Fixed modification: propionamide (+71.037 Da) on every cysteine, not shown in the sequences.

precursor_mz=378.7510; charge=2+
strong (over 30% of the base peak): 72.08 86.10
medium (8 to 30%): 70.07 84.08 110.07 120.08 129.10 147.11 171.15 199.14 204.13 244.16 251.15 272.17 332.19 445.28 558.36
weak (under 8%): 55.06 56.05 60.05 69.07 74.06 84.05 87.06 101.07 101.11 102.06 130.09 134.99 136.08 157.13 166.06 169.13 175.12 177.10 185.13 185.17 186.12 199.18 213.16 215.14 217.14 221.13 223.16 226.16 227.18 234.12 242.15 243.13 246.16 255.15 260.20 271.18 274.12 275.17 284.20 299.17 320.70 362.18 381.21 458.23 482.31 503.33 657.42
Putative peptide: VVIIGAGK
Estimated probability: 90%
Modifications: none | Precursor mass error: -4.1 ppm | Matched intensity: 64% | Backbone bonds with an ion: 7 of 7 | Residues whose order the peaks leave open: none
Explained peaks:
m/z 147.11: y1
m/z 204.13: y2
m/z 275.17: y3
m/z 332.19: y4
m/z 445.28: y5
m/z 558.36: y6
m/z 657.42: y7
m/z 199.14: b2
m/z 129.10: y1-H2O
m/z 130.09: y1-NH3
m/z 186.12: y2-H2O
m/z 171.15: a2
m/z 185.17: VI-CO internal
m/z 199.18: II-CO internal
m/z 213.16: VI internal
m/z 227.18: II internal
m/z 242.15: IGA internal
m/z 284.20: IIG internal
m/z 299.17: IGAG internal
m/z 72.08: Imm-V
m/z 84.08: Imm-K-NH3
m/z 86.10: Imm-L/I
m/z 101.11: Imm-K

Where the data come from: For digestion, trypsin was used. The instrument was Q Exactive HF, and the fragmentation method was HCD.